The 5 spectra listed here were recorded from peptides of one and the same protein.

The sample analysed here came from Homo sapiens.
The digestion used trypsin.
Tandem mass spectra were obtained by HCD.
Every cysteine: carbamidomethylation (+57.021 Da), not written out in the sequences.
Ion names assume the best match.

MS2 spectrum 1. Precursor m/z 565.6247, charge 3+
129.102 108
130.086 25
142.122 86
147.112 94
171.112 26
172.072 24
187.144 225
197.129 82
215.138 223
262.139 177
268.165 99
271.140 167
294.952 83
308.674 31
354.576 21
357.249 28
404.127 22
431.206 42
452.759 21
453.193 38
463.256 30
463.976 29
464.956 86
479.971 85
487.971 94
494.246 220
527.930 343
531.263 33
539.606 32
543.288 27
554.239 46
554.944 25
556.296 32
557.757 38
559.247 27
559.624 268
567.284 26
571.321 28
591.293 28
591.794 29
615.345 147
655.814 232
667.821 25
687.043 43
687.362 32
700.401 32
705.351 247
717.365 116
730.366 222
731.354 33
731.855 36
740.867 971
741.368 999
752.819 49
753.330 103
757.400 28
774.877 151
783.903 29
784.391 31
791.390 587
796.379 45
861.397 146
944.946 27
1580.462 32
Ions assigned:
  147.11 y1+ +K
  262.14 y2+ +D
  554.24 y4+ +YE
  591.29 y9++
  655.81 y10++ +E
  705.35 y11++ +V
  740.87 y12++ +A
  494.25 y12+++
  791.39 y13++ +T
  527.93 y13+++
  215.14 b2+ +LT
  757.40 b7+
  717.37 b12++
  774.88 b13++ +D
  129.10 y1-H2O+
  130.09 y1-NH3+
  731.86 y12-H2O++
  197.13 b2-H2O+
  268.17 b3-H2O+
  187.14 a2+
  559.62 precursor-H2O+++
  171.11 internal-AV
  591.79 y9++ 13C
  741.37 y12++ 13C
Possible sequences:
- LTAVEKDRLDYEDK, high, 99%

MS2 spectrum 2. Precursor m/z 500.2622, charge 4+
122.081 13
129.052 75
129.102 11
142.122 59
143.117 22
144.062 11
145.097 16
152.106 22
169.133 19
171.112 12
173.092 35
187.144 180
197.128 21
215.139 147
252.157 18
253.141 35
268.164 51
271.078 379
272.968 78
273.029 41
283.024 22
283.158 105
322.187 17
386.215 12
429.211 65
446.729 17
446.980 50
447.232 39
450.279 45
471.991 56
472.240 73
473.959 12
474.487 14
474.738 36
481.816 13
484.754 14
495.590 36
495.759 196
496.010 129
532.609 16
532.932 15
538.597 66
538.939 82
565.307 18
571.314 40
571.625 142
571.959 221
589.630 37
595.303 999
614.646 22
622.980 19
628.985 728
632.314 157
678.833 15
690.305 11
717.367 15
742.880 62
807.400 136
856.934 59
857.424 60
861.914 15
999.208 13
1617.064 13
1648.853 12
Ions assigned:
  322.19 y2+ +FR
  450.28 y3+ +K
  565.31 y4+ +D
  283.16 y4++
  857.42 y6+ +YE
  429.21 y6++
  678.83 y10++
  742.88 y11++ +K
  495.59 y11+++
  807.40 y12++ +E
  538.60 y12+++
  856.93 y13++ +V
  571.63 y13+++
  595.30 y14+++ +A
  446.73 y14++++
  628.99 y15+++ +T
  471.99 y15++++
  215.14 b2+ +LT
  571.31 b10++
  717.37 b12++ +YE
  197.13 b2-H2O+
  268.16 b3-H2O+
  187.14 a2+
  495.76 precursor-H2O++++
  496.01 precursor-NH3++++
  143.12 internal-AV-CO
  145.10 internal-TA-CO
  171.11 internal-AV
  173.09 internal-TA
  472.24 internal-VEKD
  571.96 y13+++ 13C
Possible sequences:
- LTAVEKDRLDYEDKFR, high, 99%

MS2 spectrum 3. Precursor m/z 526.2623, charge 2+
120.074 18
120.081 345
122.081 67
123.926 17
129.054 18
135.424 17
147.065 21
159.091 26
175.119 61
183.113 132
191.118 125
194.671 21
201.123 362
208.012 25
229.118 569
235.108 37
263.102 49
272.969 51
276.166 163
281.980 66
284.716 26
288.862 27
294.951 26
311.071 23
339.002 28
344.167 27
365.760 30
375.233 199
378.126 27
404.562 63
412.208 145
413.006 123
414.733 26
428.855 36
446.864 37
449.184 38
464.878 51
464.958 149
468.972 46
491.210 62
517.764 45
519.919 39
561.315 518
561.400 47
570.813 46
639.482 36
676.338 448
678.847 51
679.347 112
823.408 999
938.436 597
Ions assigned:
  175.12 y1+ +R
  276.17 y2+ +T
  375.23 y3+ +V
  561.32 y4+ +W
  676.34 y5+ +N(+0.98)
  823.41 y6+ +F
  412.21 y6++
  938.44 y7+ +D
  229.12 b2+ +LD
  491.21 b4+ +FN(+0.98)
  201.12 a2+
  235.11 internal-DF-CO
  263.10 internal-DF
  378.13 internal-DFN(+0.98)
  449.18 internal-FN(+0.98)W
  120.08 Imm-F
  159.09 Imm-W
Possible sequences:
- LDFN(+0.98)WVTR, high, 99%

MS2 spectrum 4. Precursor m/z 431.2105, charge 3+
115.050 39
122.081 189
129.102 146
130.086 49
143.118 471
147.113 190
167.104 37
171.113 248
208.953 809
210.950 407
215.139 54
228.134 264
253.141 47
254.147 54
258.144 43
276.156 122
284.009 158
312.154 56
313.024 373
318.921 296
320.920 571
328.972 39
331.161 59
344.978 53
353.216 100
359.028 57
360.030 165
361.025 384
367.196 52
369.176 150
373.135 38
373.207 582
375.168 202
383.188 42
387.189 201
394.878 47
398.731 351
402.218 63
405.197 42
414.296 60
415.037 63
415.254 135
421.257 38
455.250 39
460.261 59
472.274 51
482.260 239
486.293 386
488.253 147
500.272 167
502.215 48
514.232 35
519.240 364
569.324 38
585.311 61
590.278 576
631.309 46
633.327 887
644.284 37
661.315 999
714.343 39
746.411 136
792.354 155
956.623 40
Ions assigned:
  147.11 y1+ +K
  276.16 y2+ +E
  405.20 y3+ +E
  519.24 y4+ +N
  590.28 y5+ +A
  661.32 y6+ +A
  331.16 y6++
  792.35 y7+ +M
  171.11 b2+ +AV
  387.19 b4+ +ES
  500.27 b5+ +L
  631.31 b6+ +M
  129.10 y1-H2O+
  130.09 y1-NH3+
  258.14 y2-H2O+
  502.22 y4-NH3+
  644.28 y6-NH3+
  369.18 b4-H2O+
  482.26 b5-H2O+
  143.12 a2+
  472.27 a5+
  373.14 internal-NEE
Possible sequences:
- AVESLMAANEEK, high, 99%

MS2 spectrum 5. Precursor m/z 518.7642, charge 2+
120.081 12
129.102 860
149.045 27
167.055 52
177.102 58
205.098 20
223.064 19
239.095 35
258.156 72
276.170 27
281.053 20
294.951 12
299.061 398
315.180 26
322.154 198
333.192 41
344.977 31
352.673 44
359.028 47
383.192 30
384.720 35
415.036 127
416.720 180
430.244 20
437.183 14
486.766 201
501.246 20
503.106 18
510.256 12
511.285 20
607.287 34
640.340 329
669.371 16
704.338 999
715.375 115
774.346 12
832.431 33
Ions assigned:
  322.15 y2+ +M(+15.99)R
  437.18 y3+ +D
  607.29 y5+ +GL
  704.34 y6+ +P
  352.67 y6++
  832.43 y7+ +K
  416.72 y7++
  205.10 b2+ +GF
  333.19 b3+ +K
  430.24 b4+ +P
  715.38 b7+ +GLD
  258.16 y2-CH4SO+
  640.34 y6-CH4SO+
  384.72 y7-CH4SO++
  315.18 b3-H2O+
  177.10 a2+
  486.77 precursor-CH4SO++
  510.26 precursor-NH3++
  276.17 internal-FK
  383.19 internal-PGLD
  120.08 Imm-F
Possible sequences:
- GFKPGLDM(+15.99)R, high, 99%

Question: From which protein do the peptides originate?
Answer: Liprin-beta-1 (PPFIBP1, Q86W92).

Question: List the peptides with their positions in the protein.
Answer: LTAVEKDRLDYEDK (183-196), LTAVEKDRLDYEDKFR (183-198), AVESLMAANEEK (311-322), LDFNWVTR (719-726), GFKPGLDMR (941-949).

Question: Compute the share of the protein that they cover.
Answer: Coverage by residue: 45 of 1011 (4%).